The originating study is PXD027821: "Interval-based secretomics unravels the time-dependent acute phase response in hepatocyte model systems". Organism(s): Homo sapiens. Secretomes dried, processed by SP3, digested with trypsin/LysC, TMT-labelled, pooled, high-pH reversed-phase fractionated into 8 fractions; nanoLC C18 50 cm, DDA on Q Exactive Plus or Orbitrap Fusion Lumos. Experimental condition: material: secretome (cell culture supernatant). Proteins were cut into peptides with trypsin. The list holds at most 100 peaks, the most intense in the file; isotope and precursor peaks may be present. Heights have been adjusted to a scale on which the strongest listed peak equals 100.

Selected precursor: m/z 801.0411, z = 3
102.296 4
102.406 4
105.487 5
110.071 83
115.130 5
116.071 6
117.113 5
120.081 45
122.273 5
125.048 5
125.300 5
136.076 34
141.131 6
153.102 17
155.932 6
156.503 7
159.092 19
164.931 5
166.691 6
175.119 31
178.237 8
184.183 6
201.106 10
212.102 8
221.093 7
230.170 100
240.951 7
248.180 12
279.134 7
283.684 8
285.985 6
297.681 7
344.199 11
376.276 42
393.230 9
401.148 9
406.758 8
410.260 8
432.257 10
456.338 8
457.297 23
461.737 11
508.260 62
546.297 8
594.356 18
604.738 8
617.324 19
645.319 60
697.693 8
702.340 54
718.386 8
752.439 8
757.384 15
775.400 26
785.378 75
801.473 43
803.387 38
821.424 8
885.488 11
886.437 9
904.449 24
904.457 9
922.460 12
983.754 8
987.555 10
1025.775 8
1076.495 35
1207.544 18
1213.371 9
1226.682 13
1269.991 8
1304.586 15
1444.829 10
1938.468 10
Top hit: [TMT6plex]-YDHGTFFPMGDEGASSQIGR
Match probability: 0.99
Other possibilities: none found
PTMs: a TMT 6/10/11-plex tag on the N-terminus
Calculated mass: 2400.1007 Da
Precursor mass error: +0.3 ppm
Backbone bonds with an ion: 12 of 19
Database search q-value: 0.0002
Protein: Protein deacetylase HDAC6 (HDAC6, Q9UBN7)
Organism: Homo sapiens
Neutral mass: 2400.101 Da
Labelled peaks: 110.071 (immonium H), 120.081 (immonium F), 136.076 (immonium Y), 175.119 (y1+), 230.170 (whole tag), 393.230 (b1+), 401.148 (int(PMGD)), 508.260 (b2+), 617.324 (a3+), 645.319 (b3+), 702.340 (b4+), 718.386 (y7+), 775.400 (y8+), 785.378 (b5-H2O+), 803.387 (b5+), 886.437 (y9-H2O+), 904.449 (y9+), 1076.495 (y11+), 1207.544 (y12+), 1304.586 (y13+)